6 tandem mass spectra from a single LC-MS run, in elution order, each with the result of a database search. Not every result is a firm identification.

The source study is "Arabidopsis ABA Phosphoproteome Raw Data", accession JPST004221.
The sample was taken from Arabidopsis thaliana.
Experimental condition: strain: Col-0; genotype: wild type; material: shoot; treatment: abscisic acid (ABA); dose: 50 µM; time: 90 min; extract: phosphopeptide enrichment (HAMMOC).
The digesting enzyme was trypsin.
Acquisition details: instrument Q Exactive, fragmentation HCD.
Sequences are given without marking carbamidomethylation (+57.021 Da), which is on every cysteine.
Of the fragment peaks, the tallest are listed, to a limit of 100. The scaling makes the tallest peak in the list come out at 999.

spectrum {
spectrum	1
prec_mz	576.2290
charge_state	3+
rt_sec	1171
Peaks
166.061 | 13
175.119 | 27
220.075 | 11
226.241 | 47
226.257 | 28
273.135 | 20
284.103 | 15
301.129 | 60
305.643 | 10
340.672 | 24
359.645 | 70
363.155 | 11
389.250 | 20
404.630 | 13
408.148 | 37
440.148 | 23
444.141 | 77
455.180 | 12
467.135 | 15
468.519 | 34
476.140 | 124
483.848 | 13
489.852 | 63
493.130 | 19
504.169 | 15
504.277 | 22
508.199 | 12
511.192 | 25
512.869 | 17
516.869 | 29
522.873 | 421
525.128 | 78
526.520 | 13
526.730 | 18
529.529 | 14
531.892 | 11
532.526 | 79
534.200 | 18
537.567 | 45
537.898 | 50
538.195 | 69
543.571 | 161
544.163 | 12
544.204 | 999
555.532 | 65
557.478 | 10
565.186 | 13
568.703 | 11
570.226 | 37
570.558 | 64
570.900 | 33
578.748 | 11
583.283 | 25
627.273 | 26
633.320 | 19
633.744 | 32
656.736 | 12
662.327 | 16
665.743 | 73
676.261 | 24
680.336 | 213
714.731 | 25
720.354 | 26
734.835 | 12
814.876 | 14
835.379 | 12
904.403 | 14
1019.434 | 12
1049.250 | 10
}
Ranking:
#1 CSKPHDS[Phospho]DSEDTLR 0.90
Identified fragments: 175.119: y1; 220.075: a2; 305.643: b5^2; 363.155: b6^2; 389.250: y3; 455.180: b8-H3PO4^2; 504.169: b8^2; 504.277: y4; 543.571: parent-H3PO4^3; 570.226: parent-H2O^3; 570.558: parent-NH3^3; 578.748: y10-H3PO4^2; 627.273: y11-H3PO4^2; 633.320: y5; 676.261: y11^2; 720.354: y6; 734.835: y13-H3PO4^2; 835.379: y7; 904.403: y8-H3PO4; 1019.434: y9-H3PO4

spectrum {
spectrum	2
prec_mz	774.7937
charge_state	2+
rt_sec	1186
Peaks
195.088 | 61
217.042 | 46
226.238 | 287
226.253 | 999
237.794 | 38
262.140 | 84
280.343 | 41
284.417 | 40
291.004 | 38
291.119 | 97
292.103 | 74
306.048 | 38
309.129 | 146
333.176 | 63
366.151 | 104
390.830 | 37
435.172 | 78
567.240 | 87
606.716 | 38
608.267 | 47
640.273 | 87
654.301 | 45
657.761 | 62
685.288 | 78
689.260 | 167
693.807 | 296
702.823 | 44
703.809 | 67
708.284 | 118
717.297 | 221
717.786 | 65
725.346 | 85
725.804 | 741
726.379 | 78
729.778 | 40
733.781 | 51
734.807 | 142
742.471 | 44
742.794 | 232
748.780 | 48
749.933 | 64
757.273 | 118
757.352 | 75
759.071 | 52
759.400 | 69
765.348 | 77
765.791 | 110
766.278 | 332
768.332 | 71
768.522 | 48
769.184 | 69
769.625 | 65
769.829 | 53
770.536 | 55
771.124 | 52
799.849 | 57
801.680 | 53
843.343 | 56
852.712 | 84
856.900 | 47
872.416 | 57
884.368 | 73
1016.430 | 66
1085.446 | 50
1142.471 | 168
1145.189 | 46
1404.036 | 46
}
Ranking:
#1 GNHGS[Phospho]SSFQSM[Oxidation]ADK 0.80
#2 GNHGSSS[Phospho]FQSM[Oxidation]ADK 0.10
#3 GNHGSS[Phospho]SFQSM[Oxidation]ADK 0.05
The site of the modification is ambiguous.
Identified fragments, taking the likeliest candidate: 262.140: y2; 291.119: b3-H2O; 292.103: b3-NH3; 309.129: b3; 333.176: y3; 366.151: b4; 435.172: b5-H3PO4; 567.240: y5; 640.273: y12-H3PO4^2; 689.260: y12^2; 725.804: parent-H3PO4^2; 742.794: parent-CH4SO^2; 765.791: parent-H2O^2; 766.278: parent-NH3^2; 884.368: b9-H3PO4; 1016.430: y9; 1085.446: y10-H3PO4; 1142.471: y11-H3PO4

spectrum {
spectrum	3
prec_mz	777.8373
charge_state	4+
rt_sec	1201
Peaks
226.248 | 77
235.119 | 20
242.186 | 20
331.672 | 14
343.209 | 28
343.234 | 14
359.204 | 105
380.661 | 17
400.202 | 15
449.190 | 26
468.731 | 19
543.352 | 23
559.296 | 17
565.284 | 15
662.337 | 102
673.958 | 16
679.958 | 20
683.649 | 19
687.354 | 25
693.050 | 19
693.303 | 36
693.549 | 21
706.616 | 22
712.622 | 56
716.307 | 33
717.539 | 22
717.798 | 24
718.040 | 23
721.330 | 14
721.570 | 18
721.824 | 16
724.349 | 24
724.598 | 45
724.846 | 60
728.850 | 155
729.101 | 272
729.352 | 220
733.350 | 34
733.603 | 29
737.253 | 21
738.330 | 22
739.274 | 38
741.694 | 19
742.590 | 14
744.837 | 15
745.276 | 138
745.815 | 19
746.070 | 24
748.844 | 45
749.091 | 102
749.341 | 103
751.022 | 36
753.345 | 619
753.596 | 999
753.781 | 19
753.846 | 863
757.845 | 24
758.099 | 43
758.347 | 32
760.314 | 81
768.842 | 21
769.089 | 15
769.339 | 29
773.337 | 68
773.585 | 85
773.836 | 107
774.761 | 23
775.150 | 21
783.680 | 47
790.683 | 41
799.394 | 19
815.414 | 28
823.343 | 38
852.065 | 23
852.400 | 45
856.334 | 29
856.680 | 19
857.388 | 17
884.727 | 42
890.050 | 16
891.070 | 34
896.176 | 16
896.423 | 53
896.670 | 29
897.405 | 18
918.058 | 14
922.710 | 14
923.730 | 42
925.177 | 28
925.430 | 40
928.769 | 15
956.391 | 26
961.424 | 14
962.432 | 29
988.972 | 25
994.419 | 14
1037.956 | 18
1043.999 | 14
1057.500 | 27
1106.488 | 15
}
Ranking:
#1 KLTTVHS[Phospho]DNNNRNEFSHHHPHS[Phospho]PSR 0.65
#2 KLTT[Phospho]VHSDNNNRNEFSHHHPHS[Phospho]PSR 0.15
#3 KLTTVHSDNNNRNEFS[Phospho]HHHPHS[Phospho]PSR 0.10
The site of the modification is ambiguous.
Identified fragments, taking the likeliest candidate: 242.186: b2; 331.672: y6-H3PO4^2; 343.234: b3; 359.204: y3; 380.661: y6^2; 400.202: y7-H3PO4^2; 449.190: y7^2; 468.731: y8-H3PO4^2; 543.352: b5; 565.284: y5-H3PO4; 662.337: y6-H3PO4; 716.307: y17^3; 717.539: y23^4; 721.824: b12-H2O^2; 745.815: y24^4; 746.070: y24^4+i; 753.345: parent-H3PO4^4; 753.596: parent-H3PO4^4+i; 753.846: parent-H3PO4^4+2i; 760.314: y6; 773.337: parent-H2O^4; 773.585: parent-NH3^4; 773.836: parent-NH3^4+i; 783.680: b19^3; 799.394: y7-H3PO4; 922.710: y22^3; 956.391: y23^3; 962.432: b8; 988.972: b17-H3PO4^2; 1037.956: b17^2; 1057.500: b18-H3PO4^2; 1106.488: b18^2

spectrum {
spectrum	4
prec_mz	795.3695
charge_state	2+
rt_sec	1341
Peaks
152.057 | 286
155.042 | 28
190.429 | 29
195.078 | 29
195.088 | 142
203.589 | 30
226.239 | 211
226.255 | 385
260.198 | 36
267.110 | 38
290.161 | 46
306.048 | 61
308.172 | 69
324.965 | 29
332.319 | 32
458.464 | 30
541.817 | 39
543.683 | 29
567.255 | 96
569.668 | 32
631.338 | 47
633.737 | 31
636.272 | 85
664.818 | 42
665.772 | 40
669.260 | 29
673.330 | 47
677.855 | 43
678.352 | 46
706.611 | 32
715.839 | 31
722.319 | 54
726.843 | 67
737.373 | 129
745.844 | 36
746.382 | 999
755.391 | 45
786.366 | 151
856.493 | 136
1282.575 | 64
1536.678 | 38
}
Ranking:
#1 HGLSGDS[Phospho]PKQENIK 0.99
Identified fragments: 195.088: b2; 260.198: y2; 290.161: b3-H2O; 308.172: b3; 567.255: b6; 631.338: y5; 636.272: b7-H3PO4; 665.772: b12^2; 673.330: b13-H3PO4^2; 677.855: y13-H3PO4^2; 678.352: y13-H3PO4^2+i; 722.319: b13^2; 726.843: y13^2; 746.382: parent-H3PO4^2; 786.366: parent-H2O^2; 856.493: y7; 1282.575: y11

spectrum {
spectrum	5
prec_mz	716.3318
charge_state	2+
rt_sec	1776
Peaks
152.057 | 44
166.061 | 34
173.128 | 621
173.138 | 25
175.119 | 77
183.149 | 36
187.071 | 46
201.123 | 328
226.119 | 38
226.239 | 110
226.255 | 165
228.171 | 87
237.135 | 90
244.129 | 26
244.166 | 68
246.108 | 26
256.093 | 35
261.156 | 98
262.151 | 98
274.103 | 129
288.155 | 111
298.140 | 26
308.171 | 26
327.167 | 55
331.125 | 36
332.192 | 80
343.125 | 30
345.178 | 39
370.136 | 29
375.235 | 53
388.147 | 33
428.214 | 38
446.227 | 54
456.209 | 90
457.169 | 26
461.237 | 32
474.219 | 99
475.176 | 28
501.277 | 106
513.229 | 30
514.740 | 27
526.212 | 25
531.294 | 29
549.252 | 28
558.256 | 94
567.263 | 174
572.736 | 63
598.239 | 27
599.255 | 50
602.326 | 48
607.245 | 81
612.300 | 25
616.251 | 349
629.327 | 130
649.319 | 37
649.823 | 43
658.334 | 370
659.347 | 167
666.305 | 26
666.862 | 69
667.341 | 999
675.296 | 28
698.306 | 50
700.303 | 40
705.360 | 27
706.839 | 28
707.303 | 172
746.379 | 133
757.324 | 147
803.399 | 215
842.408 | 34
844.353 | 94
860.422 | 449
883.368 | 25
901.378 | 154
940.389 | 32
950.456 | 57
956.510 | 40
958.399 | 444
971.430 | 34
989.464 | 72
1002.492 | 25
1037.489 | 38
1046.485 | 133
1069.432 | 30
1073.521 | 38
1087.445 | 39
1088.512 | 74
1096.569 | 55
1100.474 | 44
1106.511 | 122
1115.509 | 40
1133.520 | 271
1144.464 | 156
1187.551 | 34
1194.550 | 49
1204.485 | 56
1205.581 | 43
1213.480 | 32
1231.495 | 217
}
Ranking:
#1 KVS[Phospho]SFSSPAEANK 0.85
#2 KVSS[Phospho]FSSPAEANK 0.10
The site of the modification is ambiguous.
Identified fragments, taking the likeliest candidate: 228.171: b2; 244.129: y2-NH3; 261.156: y2; 298.140: internal PAE; 332.192: y3; 461.237: y4; 531.294: b5-H3PO4; 612.300: y6-NH3; 629.327: y6; 667.341: parent-H3PO4^2; 705.360: b7-H3PO4; 803.399: y8; 883.368: b8-NH3; 950.456: y9; 971.430: b9; 1002.492: b10-H3PO4; 1037.489: y10; 1073.521: b11-H3PO4; 1100.474: b10; 1106.511: y11-H3PO4; 1204.485: y11; 1205.581: y12-H3PO4

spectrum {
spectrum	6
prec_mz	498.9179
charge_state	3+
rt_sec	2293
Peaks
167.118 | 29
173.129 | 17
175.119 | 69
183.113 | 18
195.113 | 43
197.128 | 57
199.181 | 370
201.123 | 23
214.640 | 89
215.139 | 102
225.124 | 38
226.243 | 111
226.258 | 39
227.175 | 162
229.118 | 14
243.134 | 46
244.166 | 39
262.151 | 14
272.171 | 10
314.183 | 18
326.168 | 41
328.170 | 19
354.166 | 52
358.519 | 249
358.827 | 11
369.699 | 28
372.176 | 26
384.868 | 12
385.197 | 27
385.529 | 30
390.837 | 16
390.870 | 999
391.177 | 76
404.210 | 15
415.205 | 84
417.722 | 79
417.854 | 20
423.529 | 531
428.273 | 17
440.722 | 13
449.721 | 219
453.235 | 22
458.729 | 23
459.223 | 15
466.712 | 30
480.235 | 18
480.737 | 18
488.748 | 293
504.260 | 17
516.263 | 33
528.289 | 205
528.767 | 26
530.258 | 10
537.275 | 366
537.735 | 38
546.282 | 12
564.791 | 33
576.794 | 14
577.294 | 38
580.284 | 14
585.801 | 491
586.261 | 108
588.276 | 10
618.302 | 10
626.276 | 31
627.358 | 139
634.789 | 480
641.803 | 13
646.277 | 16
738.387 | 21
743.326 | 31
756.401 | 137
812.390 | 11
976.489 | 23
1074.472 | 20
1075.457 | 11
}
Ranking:
#1 LLPPPMNHS[Phospho]PRR 0.90
Identified fragments: 175.119: y1; 199.181: a2; 214.640: y3^2; 227.175: b2; 391.177: y9^3; 423.529: y10^3; 428.273: y3; 488.748: y8-H3PO4^2; 537.275: y9-H3PO4^2; 537.735: y8^2; 585.801: y10-H3PO4^2; 586.261: y9^2; 626.276: y10-NH3^2; 634.789: y10^2; 976.489: y8-H3PO4; 1074.472: y8